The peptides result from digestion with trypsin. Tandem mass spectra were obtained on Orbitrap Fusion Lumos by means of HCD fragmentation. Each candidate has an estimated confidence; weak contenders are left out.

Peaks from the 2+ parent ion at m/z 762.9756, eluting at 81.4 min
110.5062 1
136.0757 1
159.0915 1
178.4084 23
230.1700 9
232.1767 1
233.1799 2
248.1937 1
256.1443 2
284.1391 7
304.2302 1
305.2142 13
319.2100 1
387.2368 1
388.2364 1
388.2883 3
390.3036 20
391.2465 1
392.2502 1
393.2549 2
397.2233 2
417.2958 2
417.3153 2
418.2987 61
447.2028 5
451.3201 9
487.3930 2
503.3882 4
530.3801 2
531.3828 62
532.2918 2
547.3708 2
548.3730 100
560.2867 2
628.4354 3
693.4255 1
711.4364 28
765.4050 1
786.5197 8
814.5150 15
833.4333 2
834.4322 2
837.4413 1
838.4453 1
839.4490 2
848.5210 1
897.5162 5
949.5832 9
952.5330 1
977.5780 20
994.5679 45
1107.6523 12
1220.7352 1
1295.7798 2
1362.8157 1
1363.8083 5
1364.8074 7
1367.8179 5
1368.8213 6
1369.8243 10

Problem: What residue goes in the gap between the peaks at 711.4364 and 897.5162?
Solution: Delta = 186.0798; match: tryptophan (W) (residue mass 186.0793).

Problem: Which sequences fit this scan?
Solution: [+304.2071]-ILPWYPK[+304.2071]
How sure: 0.99

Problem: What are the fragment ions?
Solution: 548.3730: y2, 531.3828: b2, 418.2987: b1, 994.5679: y5, 711.4364: y3, 977.5780: b5, 390.3036: a1, 814.5150: b4, 305.2142: cleaved tag, 1107.6523: y6, 451.3201: y1, 949.5832: a5, 786.5197: a4, 284.1391: int PW, 447.2028: int PWY, 897.5162: y4, 503.3882: a2, 628.4354: b3, 256.1443: int PW-CO, 397.2233: int LPW, 560.2867: int LPWY, 693.4255: y3-H2O, 136.0757: imm(Y), 159.0915: imm(W)

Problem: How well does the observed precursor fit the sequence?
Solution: m/z calculated: 762.9753. Resulting error: +0.3 ppm.

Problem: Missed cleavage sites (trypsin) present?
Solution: No missed cleavages.

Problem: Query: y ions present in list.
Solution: y1, y2, y3, y4, y5 and y6.

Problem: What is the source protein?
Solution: THO complex subunit 2 (THOC2, Q8NI27), residues 1130 to 1136.